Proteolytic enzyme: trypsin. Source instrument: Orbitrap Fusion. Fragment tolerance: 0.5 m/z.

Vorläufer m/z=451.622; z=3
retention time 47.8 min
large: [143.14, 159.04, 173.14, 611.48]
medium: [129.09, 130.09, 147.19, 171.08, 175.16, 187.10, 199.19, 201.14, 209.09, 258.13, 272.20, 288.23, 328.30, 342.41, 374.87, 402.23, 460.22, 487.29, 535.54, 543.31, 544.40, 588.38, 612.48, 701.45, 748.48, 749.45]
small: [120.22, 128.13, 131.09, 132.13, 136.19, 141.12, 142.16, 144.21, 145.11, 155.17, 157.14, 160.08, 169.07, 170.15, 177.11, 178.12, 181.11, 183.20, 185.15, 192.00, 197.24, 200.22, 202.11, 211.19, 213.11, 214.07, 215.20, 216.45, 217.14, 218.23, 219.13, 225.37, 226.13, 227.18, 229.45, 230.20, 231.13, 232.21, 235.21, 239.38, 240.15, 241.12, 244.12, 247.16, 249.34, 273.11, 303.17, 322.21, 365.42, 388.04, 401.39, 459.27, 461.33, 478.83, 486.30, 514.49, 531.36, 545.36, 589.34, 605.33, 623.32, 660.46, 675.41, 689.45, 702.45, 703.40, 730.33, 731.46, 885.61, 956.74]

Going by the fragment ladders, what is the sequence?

With m/z 451.622 and charge 3+, the precursor has a neutral mass of 1351.844 Da.

y ions, from the C-terminus, starting at water plus a proton (19.018):
y1 175.16: +156.14 = R
y2 288.23: +113.07 = L/I
y3 401.39: +113.16 = L/I
y4 514.49: +113.10 = L/I
y5 611.48: +96.99 = P
y6 748.48: +137.00 = H
y7 885.61: +137.13 = H
y8 956.74: +71.13 = A
The whole peptide (MH+) lies 396.11 above the last y ion, matching residues left unassigned

b series, N-terminal residue first, counted from a proton (1.007):
b2 171.08: +170.07 = tentatively A + V, or G + L/I, order unknown
b? 605.33: +434.25 = residues left unassigned

Given the precursor mass, the b ion at 171.08 and the y ion at 956.74 break bonds that are 226.04 apart: tentatively E + P, or L/I + L/I, order unknown

Sequence with mass gaps: (170.07 Da)(226.04 Da)AHHPLLLR. Any L could be I.

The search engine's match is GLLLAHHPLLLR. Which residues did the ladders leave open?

GL weighs 170.106, for the gap of 170.07.
LL weighs 226.168, for the gap of 226.04.
Calculated mass 1351.845 Da; observed 1351.844 Da.

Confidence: secure, 99%
Annotated peaks:
y1 175.16
y2 288.23
y3 401.39
y3²⁺ 201.14
y4 514.49
y5 611.48
y6 748.48
y6²⁺ 374.87
y7 885.61
y8 956.74
y8²⁺ 478.83
y9²⁺ 535.54
b2 171.08
b6 605.33
b6²⁺ 303.17
y1-H2O 157.14
a2 143.14
y5 iso1 612.48
y6 iso1 749.45